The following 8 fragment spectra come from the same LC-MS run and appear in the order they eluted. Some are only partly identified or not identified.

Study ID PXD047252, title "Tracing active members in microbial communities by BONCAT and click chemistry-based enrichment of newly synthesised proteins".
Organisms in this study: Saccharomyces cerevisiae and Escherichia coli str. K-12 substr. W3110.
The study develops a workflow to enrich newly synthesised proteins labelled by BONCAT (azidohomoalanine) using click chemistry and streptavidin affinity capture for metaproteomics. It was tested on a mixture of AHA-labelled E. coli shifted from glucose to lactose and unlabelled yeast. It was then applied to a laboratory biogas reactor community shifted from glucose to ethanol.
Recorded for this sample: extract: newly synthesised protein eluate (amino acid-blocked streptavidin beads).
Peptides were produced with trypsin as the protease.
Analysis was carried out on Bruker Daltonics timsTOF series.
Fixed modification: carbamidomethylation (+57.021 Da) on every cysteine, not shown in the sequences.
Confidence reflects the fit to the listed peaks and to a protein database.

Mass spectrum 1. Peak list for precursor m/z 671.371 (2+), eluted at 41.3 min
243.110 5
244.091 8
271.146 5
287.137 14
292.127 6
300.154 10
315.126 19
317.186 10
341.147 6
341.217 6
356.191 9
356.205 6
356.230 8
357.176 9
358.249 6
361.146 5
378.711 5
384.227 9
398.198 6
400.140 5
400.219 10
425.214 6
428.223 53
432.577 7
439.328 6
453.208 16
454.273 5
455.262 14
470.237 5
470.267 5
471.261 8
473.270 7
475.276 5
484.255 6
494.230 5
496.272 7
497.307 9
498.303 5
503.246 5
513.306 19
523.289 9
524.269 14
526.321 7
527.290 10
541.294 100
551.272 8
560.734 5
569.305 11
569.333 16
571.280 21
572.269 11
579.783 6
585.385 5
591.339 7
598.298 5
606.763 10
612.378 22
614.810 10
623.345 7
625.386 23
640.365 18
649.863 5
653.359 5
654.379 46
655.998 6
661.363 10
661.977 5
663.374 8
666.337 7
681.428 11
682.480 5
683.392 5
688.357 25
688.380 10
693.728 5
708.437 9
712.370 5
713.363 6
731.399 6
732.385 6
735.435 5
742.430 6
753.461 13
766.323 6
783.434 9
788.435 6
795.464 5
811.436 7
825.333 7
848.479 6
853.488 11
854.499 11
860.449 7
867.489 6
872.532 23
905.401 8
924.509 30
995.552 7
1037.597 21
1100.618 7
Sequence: IADQLIVGGGIANT
Est. probability: 99%
Modified residues: none
Interpreted peaks:
  287.137 y3-H2O
  300.154 b3
  315.126 ADQ internal
  356.191 GIAN internal
  357.176 DQL internal
  400.219 y4-H2O
  523.289 b5-H2O
  524.269 b5-NH3
  541.294 b5
  571.280 y7-H2O
  572.269 y7-NH3
  654.379 b6
  688.357 y8
  735.435 b7-H2O
  783.434 y9-H2O
  867.489 b9
  924.509 b10
  1037.597 b11

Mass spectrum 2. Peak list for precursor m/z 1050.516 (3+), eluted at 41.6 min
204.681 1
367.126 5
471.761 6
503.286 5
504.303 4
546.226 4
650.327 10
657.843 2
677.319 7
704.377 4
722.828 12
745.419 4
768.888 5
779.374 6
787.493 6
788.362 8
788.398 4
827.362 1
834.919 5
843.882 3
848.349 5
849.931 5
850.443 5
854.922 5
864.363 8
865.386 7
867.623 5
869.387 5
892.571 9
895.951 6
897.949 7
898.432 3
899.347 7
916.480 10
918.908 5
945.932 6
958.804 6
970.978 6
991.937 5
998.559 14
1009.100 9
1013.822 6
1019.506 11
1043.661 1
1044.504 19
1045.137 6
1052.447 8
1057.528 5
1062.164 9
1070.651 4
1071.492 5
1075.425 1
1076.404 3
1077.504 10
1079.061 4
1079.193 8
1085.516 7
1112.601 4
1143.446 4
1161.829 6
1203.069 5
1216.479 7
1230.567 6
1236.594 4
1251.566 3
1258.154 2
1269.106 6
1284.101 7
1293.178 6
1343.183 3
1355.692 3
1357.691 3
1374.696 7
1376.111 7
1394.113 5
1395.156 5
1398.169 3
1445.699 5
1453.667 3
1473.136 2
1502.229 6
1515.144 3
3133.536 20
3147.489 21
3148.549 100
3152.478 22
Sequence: TYEATADLETEKVTIEGWNGPVEIDQIK
Est. probability: 80%
Interpreted peaks:
  503.286 y4
  745.419 y6
  849.931 y15^2
  865.386 b8
  897.949 b16^2
  998.559 y9
  1019.506 b18^2
  1044.504 p-H2O^3
  1112.601 y10
  1203.069 b22^2
  1343.183 y24^2
  1355.692 y12
  1445.699 b26^2
  1502.229 b27^2

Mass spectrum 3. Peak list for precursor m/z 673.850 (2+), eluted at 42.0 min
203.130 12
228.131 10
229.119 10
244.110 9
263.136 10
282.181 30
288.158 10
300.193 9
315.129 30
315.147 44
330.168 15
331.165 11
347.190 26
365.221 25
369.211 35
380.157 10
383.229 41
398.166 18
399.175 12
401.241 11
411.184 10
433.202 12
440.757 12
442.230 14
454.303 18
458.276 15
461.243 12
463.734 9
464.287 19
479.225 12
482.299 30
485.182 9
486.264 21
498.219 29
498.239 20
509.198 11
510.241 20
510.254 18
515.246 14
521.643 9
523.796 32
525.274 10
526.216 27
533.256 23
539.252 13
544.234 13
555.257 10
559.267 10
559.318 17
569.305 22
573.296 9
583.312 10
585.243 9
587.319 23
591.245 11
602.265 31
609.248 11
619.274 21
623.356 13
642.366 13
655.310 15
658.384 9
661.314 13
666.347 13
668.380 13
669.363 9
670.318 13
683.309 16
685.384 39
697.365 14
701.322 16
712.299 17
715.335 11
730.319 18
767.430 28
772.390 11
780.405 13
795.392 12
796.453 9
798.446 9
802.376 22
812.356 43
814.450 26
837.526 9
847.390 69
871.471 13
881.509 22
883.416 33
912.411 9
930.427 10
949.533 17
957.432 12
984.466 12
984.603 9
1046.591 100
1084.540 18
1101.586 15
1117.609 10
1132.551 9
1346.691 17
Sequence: VTVSLWQGETQV
Est. probability: 99%
Modified residues: none
Interpreted peaks:
  229.119 y2-NH3
  282.181 b3-H2O
  300.193 b3
  330.168 y3-NH3
  347.190 y3
  369.211 b4-H2O
  482.299 b5-H2O
  515.246 y5-H2O
  533.256 y5
  661.314 y6
  668.380 b6-H2O
  814.450 b7
  847.390 y7
  871.471 b8
  1084.540 b10-NH3
  1346.691 p

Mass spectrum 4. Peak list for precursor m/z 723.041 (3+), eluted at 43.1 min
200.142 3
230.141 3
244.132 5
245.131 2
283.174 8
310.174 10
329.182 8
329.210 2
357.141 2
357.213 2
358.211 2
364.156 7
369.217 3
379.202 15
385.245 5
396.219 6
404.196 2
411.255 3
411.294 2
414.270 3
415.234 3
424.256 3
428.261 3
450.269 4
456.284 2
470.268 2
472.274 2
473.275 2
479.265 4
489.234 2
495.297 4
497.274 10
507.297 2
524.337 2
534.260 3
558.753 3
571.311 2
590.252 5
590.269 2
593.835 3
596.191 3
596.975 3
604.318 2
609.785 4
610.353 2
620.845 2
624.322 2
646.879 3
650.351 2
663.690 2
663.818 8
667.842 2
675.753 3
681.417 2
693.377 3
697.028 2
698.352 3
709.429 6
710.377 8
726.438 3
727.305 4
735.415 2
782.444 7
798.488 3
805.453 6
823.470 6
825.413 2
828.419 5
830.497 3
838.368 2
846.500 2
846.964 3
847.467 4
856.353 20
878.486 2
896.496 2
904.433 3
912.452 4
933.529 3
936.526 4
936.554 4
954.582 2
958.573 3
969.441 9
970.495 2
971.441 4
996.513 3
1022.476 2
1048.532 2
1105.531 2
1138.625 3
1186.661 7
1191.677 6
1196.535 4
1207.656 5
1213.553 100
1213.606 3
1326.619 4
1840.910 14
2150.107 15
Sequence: QVVSVGASLIPFLEHDDANR
Est. probability: 99%
Modified residues: none
Interpreted peaks:
  200.142 a2
  310.174 b3-NH3
  329.182 GASL internal
  358.211 IPF internal
  364.156 y6^2
  385.245 VVSV internal
  396.219 b4-H2O
  411.255 SLIP internal
  495.297 b5-H2O
  558.753 y9^2
  590.252 y5
  624.322 b7-NH3
  663.818 y11^2
  710.377 b8-H2O
  727.305 y6
  823.470 b9-H2O
  846.964 b16^2
  847.467 b16^2 13C
  856.353 y7
  912.452 y17-NH3^2
  936.554 b10-H2O
  969.441 y8
  970.495 y18^2
  1196.535 y10-NH3
  1213.553 y10
  1326.619 y11
  1840.910 y17

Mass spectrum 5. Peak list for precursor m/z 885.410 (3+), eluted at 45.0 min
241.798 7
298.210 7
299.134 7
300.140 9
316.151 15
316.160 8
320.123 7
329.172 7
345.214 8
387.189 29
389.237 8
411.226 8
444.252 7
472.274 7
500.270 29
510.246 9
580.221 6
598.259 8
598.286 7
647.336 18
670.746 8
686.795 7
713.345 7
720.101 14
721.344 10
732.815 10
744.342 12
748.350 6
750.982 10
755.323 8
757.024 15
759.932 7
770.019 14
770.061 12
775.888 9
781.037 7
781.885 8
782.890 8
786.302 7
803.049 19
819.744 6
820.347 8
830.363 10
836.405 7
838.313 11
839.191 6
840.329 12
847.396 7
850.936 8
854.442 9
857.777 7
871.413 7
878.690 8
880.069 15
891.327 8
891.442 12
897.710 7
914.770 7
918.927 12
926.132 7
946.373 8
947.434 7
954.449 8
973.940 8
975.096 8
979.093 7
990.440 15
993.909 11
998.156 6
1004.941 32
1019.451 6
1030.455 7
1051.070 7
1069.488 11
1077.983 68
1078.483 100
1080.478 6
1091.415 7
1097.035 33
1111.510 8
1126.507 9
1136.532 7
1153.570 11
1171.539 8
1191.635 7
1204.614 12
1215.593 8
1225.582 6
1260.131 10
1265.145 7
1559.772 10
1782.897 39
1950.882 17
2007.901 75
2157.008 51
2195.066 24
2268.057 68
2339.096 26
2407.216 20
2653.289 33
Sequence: DSLAIFGNDYPTEDGTGVRDYIHV
Est. probability: 85%
Modified residues: none
Interpreted peaks:
  298.210 LAI internal
  316.151 b3
  387.189 b4
  472.274 a5
  500.270 b5
  647.336 b6
  918.927 y16^2
  1069.488 y19-NH3^2
  1077.983 y19^2
  1078.483 b10-H2O
  1950.882 y17
  2007.901 y18
  2268.057 y20
  2339.096 y21

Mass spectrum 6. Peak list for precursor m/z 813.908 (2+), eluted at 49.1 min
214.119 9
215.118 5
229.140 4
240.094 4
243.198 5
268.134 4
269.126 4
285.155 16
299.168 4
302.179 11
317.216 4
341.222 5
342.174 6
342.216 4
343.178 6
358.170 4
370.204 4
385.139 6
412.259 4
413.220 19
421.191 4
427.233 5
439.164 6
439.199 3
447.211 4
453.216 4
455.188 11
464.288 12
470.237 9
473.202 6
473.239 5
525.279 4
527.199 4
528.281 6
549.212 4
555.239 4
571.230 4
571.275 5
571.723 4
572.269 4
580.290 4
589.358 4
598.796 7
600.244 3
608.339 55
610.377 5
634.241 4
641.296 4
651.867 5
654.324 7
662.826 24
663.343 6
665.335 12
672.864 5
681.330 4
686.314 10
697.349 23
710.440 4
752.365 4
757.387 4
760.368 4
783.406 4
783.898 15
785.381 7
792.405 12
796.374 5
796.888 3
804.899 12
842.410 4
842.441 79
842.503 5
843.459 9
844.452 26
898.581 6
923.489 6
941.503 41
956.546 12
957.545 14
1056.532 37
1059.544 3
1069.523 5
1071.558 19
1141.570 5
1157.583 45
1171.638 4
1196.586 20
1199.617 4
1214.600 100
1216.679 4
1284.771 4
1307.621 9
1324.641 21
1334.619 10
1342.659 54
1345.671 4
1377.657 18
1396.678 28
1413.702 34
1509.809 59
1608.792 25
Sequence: (+43.01)-GLAQGTDVSFGSFGLK
Est. probability: 85%
Modified residues: carbamylation on the N-terminus
Interpreted peaks:
  214.119 b2
  285.155 b3
  317.216 y3
  358.170 AQGT internal
  413.220 b4
  439.199 FGSF internal
  453.216 b5-NH3
  464.288 y4
  470.237 b5
  571.275 b6
  598.796 y12-H2O^2
  608.339 y6
  662.826 y13-H2O^2
  686.314 b7
  757.387 a8
  785.381 b8
  804.899 p-H2O^2
  842.441 y8
  923.489 y9-H2O
  941.503 y9
  1056.532 y10
  1157.583 y11
  1196.586 y12-H2O
  1214.600 y12
  1324.641 y13-H2O
  1342.659 y13
  1396.678 y14-NH3
  1413.702 y14

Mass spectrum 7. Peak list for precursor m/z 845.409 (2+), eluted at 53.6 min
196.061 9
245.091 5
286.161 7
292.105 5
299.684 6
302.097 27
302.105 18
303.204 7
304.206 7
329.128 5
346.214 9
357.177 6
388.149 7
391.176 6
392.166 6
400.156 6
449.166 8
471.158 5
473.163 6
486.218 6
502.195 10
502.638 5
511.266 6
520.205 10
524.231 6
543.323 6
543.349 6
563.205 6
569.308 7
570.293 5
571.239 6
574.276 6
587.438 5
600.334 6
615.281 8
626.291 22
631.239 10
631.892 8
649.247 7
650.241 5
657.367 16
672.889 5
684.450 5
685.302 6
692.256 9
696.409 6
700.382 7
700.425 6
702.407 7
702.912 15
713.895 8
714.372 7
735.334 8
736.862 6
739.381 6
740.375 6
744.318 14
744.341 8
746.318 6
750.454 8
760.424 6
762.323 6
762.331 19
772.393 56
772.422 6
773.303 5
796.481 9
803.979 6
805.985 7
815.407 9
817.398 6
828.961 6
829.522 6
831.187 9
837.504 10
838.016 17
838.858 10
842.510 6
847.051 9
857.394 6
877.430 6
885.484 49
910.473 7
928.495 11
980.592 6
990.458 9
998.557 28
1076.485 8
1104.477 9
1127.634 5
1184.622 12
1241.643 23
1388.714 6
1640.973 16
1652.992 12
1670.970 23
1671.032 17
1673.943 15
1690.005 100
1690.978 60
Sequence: (+43.01)-EEFGGELIDGGPWLK
Est. probability: 90%
Modified residues: carbamylation on the N-terminus
Interpreted peaks:
  302.097 b2
  357.177 GGEL internal
  449.166 b3
  543.323 y4
  563.205 b5
  657.367 y6
  692.256 b6
  772.393 y7
  885.484 y8
  998.557 y9
  1184.622 y11
  1241.643 y12
  1388.714 y13

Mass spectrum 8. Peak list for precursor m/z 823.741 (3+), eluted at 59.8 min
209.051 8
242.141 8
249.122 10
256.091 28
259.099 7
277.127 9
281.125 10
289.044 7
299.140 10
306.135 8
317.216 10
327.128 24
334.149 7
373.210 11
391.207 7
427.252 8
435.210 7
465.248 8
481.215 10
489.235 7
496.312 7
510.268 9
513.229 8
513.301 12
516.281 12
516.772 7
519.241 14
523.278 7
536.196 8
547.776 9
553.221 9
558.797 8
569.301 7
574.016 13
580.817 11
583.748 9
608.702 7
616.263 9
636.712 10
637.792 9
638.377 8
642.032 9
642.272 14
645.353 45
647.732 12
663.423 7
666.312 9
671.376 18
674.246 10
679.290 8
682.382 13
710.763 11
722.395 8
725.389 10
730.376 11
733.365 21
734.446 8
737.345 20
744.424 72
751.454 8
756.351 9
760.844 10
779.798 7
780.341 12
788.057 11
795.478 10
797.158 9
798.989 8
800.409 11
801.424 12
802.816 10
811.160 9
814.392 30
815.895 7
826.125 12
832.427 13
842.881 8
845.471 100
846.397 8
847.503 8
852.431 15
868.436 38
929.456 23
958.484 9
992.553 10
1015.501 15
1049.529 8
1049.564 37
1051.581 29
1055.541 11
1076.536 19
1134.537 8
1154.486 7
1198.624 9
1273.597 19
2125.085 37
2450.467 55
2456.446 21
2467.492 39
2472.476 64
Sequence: GESAPAELLFEEFGFTVDNVVAK
Est. probability: 99%
Modified residues: none
Interpreted peaks:
  256.091 b3-H2O
  317.216 y3
  327.128 b4-H2O
  427.252 AELL internal
  513.229 b6
  513.301 y5-NH3
  516.281 y10-H2O^2
  516.772 y10-NH3^2
  519.241 LFEE internal
  642.272 b7
  645.353 y6
  671.376 PAELLF internal
  737.345 b8-H2O
  744.424 y7
  845.471 y8
  868.436 b9
  992.553 y9
  1015.501 b10
  1049.564 y10
  1273.597 b12
  2125.085 y19